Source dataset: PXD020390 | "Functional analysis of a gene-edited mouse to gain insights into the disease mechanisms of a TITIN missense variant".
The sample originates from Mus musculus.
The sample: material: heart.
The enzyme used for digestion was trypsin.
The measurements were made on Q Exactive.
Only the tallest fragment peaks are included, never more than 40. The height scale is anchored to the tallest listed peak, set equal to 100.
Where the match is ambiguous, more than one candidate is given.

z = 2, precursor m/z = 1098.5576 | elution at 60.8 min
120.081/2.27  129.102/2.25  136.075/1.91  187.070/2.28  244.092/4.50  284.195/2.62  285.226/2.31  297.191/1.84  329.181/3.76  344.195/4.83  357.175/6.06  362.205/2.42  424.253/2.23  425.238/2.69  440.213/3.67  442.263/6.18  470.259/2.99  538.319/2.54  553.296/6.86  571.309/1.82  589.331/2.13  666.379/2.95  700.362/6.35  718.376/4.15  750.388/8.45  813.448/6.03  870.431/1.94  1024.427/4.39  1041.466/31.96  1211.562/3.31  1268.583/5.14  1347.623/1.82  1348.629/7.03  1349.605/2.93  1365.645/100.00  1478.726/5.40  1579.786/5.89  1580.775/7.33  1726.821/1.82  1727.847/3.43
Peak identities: 1041.466 [y10], 1211.562 [y12 +GI], 1268.583 [y13 +G], 1365.645 [y14 +P], 1478.726 [y15 +L], 1579.786 [y16 +T], 187.070 [b2 +GE], 244.092 [b3 +G], 357.175 [b4 +I], 470.259 [b5 +L], 718.376 [b7 +FT], 1347.623 [y14-H2O], 1348.629 [y14-NH3], 700.362 [b7-H2O], 813.448 [b8-H2O], 329.181 [a4], 442.263 [a5], 284.195 [internal-GIL], 344.195 [internal-LFT-H2O], 362.205 [internal-LFT], 120.081 [imm(F)]
Best candidate: GEGILFTLPGGIPGRDPNANNS [90%]
PTMs: none | Calculated monoisotopic mass: 2195.0971 Da | Precursor error: +1.6 ppm | Share of listed intensity explained: 77% | Bond coverage: 10 of 21 | Stretches of unproven order: G1-E2, G11-I12, P13-S22